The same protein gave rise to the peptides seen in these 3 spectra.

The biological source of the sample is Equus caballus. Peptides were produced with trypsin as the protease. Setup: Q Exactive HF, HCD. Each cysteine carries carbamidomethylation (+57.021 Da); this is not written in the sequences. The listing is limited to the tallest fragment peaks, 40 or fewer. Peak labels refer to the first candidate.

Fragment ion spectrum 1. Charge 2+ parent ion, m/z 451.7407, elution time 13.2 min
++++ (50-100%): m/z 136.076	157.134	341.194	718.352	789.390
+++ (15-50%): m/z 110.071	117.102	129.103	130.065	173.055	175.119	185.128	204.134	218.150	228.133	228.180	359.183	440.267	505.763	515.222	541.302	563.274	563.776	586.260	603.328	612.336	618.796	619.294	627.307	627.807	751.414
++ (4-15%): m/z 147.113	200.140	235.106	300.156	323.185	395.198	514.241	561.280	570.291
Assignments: 147.113 [y1], 204.134 [y2], 341.194 [y3], 440.267 [y4], 603.328 [y5], 718.352 [y6], 789.390 [y7], 395.198 [y7^2+], 185.128 [b2], 300.156 [b3], 129.103 [y1-H2O], 323.185 [y3-H2O], 157.134 [a2], 515.222 [internal DYVH], 110.071 [immonium H], 136.076 [immonium Y]
Candidates, best first:
1. LADYVHGK | 99%

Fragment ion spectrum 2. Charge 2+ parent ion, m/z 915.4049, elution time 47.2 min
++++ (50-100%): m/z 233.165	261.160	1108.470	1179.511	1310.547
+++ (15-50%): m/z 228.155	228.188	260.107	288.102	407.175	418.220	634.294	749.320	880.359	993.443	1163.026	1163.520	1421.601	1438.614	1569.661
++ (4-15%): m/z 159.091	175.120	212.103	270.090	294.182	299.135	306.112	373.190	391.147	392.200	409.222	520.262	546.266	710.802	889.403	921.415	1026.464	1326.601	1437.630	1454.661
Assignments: 175.120 [y1], 418.220 [y3], 634.294 [y5], 749.320 [y6], 880.359 [y7], 993.443 [y8], 1108.470 [y9], 1179.511 [y10], 1310.547 [y11], 1438.614 [y12], 1569.661 [y13], 261.160 [b2], 392.200 [b3], 520.262 [b4], 1421.601 [y12-NH3], 710.802 [y12-H2O^2+], 233.165 [a2], 260.107 [internal MQ], 391.147 [internal MQM], 407.175 [internal FMQ], 159.091 [immonium W]
Candidates, best first:
1. LFMQMADLMDSEGWR | 99%

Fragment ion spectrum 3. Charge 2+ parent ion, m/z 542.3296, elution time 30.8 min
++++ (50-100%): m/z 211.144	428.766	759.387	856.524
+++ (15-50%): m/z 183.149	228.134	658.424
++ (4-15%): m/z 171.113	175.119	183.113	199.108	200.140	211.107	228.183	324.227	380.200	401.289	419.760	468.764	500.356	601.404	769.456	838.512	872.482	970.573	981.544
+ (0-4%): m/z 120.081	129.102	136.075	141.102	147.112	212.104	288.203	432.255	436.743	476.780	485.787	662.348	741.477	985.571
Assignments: 175.119 [y1], 288.203 [y2], 401.289 [y3], 500.356 [y4], 601.404 [y5], 658.424 [y6], 856.524 [y8], 428.766 [y8^2+], 970.573 [y9], 485.787 [y9^2+], 228.134 [b2], 838.512 [y8-H2O], 419.760 [y8-H2O^2+], 476.780 [y9-H2O^2+], 211.107 [b2-NH3], 200.140 [a2], 171.113 [internal PT-CO], 199.108 [internal PT], 212.104 [internal NP]
Candidates, best first:
1. INPTGTVLLR | 99%

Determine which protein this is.
Alpha-galactosidase (GLA, A0A9L0SJG7).

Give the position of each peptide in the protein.
LFMQMADLMDSEGWR (72-86), LADYVHGK (124-131), INPTGTVLLR (466-475).

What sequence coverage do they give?
7% of the protein: 33 of 480 residues.